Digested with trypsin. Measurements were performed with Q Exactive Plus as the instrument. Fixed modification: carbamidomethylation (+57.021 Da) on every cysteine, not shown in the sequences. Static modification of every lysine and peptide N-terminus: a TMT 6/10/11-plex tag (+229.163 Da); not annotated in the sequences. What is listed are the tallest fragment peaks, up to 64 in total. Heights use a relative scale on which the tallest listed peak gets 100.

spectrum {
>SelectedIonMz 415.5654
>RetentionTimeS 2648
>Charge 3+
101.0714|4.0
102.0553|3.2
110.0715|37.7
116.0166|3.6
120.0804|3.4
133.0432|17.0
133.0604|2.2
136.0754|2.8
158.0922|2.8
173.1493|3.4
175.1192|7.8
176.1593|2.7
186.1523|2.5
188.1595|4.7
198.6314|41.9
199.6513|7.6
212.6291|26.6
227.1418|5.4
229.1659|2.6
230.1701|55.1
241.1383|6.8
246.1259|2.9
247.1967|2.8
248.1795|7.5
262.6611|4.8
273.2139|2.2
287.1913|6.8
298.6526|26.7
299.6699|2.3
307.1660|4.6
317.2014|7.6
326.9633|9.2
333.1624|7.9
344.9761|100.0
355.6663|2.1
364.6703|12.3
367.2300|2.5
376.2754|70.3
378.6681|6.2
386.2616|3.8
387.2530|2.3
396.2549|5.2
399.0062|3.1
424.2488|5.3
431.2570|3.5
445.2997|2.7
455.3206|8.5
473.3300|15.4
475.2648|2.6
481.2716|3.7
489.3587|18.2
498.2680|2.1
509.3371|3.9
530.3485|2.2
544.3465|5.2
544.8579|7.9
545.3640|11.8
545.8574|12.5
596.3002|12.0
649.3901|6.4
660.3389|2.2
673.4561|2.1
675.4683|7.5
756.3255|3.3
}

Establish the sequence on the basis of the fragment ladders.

Neutral mass 1243.674 Da (precursor m/z 415.5654, 3+).

y ladder as read from the C-terminus, with water plus a proton (19.018) as the base:
y1 376.2754: +357.2576 = K(+229.16)
y2 489.3587: +113.0833 = L/I
y3 649.3901: +160.0314 = C(+57.02)
Last y ion to whole peptide (MH+): 595.29 = an unread stretch

From a start of one proton (1.007), the b ions read from the N-terminal end:
b1 287.1913: +286.1840 = G with the terminal +229.16
b2 424.2488: +137.0575 = H
b3 481.2716: +57.0228 = G
b4 596.3002: +115.0286 = D
b5 756.3255: +160.0253 = C(+57.02)
MH+ less water exceeds the last b ion by 470.35, corresponding to maybe K(+229.16) + L/I; order not shown

The peptide matched here is GHGDCLK; its mass is calculated as 1243.675 Da. The ladders do not distinguish L from I.

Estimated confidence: 99%
Peak identities: 110.0715 H immonium; 133.0432 C(cam) immonium; 212.6291 b2^2; 230.1701 intact tag; 241.1383 b3^2; 287.1913 b1; 298.6526 b4^2; 376.2754 y1; 378.6681 b5^2; 396.2549 a2; 424.2488 b2; 481.2716 b3; 489.3587 y2; 596.3002 b4; 649.3901 y3; 756.3255 b5